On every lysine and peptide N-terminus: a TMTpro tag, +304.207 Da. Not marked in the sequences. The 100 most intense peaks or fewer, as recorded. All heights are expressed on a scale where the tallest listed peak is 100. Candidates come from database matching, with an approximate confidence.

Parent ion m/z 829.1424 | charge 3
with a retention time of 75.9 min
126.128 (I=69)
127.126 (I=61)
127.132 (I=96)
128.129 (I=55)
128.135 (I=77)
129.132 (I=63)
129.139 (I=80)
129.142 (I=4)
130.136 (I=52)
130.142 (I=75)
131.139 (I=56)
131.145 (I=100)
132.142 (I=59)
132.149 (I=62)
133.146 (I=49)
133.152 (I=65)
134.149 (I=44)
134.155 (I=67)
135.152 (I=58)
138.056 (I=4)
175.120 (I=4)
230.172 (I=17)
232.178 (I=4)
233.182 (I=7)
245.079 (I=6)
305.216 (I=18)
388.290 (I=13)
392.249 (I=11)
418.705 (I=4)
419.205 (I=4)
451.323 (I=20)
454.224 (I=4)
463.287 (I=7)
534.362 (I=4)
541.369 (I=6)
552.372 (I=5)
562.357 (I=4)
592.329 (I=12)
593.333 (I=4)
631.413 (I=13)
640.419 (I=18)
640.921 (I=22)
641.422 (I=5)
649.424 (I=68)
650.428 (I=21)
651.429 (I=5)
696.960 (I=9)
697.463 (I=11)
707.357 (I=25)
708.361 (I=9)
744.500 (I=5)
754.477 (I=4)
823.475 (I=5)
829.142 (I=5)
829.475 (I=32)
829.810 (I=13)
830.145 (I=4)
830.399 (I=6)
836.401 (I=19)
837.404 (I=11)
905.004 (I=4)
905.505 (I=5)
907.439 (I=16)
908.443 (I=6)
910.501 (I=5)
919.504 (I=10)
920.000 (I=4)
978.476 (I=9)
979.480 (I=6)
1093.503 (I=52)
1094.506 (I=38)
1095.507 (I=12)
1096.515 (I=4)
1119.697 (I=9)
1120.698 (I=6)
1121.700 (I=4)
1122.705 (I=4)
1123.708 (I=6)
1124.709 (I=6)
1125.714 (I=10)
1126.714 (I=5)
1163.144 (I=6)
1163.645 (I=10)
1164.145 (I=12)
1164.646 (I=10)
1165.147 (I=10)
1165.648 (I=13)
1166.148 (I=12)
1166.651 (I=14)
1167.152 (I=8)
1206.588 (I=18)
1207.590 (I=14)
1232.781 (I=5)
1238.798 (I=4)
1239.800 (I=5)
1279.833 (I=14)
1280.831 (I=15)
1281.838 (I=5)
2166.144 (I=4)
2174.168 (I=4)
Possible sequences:
1) SAEDEAADLPTKPTK: near certain, 99%
Modifications: only the fixed ones
Calculated mass: 2484.3893 Da
Error: +6.5 ppm
Share of listed intensity explained: 85%
Backbone bonds with an ion: 13 of 14
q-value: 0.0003
Protein match: PEST proteolytic signal-containing nuclear protein (Pcnp, Q6P8I4)
Species: Mus musculus
Measured neutral mass: 2484.405 Da
Stretches of unproven order: P10-T11
Assignments:
* 126.128 = reporter ion
* 127.126 = reporter ion
* 127.132 = reporter ion
* 128.129 = reporter ion
* 128.135 = reporter ion
* 129.132 = reporter ion
* 129.139 = reporter ion
* 129.142 = reporter ion
* 130.136 = reporter ion
* 130.142 = reporter ion
* 131.139 = reporter ion
* 131.145 = reporter ion
* 132.142 = reporter ion
* 132.149 = reporter ion
* 133.146 = reporter ion
* 133.152 = reporter ion
* 134.149 = reporter ion
* 134.155 = reporter ion
* 135.152 = reporter ion
* 245.079 = internal-ED
* 305.216 = whole tag
* 392.249 = b1
* 451.323 = y1
* 463.287 = b2
* 534.362 = y2-H2O
* 541.369 = y4++
* 552.372 = y2
* 592.329 = b3
* 593.333 = b3 isotope
* 631.413 = y3-H2O
* 640.419 = y6++
* 640.921 = y6++ isotope
* 641.422 = y6++ 2nd isotope
* 649.424 = y3
* 650.428 = y3 isotope
* 651.429 = y3 2nd isotope
* 696.960 = y7++
* 697.463 = y7++ isotope
* 707.357 = b4
* 708.361 = b4 isotope
* 744.500 = internal-LPTK
* 754.477 = y8++
* 823.475 = precursor-NH3+++
* 829.142 = precursor+++
* 836.401 = b5
* 837.404 = b5 isotope
* 907.439 = b6
* 908.443 = b6 isotope
* 978.476 = b7
* 979.480 = b7 isotope
* 1093.503 = b8
* 1094.506 = b8 isotope
* 1095.507 = b8 2nd isotope
* 1096.515 = b8 3rd isotope
* 1206.588 = b9
* 1207.590 = b9 isotope
* 1279.833 = y6
* 1280.831 = y6 isotope
* 1281.838 = y6 2nd isotope

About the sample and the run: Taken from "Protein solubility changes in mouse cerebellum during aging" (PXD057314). The material is from Mus musculus. Recorded for this sample: run type: fraction series; material: cerebellum; fraction: 64. Cleavage enzyme: trypsin. These are HCD spectra acquired on Orbitrap Exploris 480.